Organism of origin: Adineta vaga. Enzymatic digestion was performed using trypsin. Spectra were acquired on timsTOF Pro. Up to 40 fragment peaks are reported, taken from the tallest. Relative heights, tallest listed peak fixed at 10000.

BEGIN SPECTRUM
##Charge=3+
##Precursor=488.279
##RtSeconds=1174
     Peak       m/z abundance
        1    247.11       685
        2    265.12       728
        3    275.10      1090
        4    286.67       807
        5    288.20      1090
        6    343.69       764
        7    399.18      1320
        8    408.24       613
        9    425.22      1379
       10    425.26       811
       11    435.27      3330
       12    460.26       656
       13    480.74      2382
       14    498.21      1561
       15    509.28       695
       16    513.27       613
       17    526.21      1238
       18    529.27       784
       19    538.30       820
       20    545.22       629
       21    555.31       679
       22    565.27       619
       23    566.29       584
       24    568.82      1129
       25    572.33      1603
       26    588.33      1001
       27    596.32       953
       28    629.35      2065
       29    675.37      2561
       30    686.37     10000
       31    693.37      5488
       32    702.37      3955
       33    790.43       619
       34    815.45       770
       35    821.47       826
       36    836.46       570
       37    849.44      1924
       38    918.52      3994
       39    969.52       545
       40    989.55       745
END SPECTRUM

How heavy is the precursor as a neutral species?
The calculation (m/z − 1.00728) × 3 returns 1461.815 Da.

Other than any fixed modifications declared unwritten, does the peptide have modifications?
No, nothing to report.

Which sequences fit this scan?
LGGVFAPKPSAGPHK
Probability correct: 0.99

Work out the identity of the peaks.
y5 = 509.28; int. PKPSAG = 538.30; y11 2+ = 568.82; y6 = 596.32; y14 2+ = 675.37; y7 = 693.37; y8 = 821.47; y9 = 918.52; y10 = 989.55

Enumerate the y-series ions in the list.
y5, y6, y7, y8, y9, y10, y11 and y14.

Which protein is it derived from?
40S ribosomal protein S4 (XAT740_LOCUS14318, A0A814IDW4, Adineta ricciae), residues 24 to 38 (shared; other genes: 1).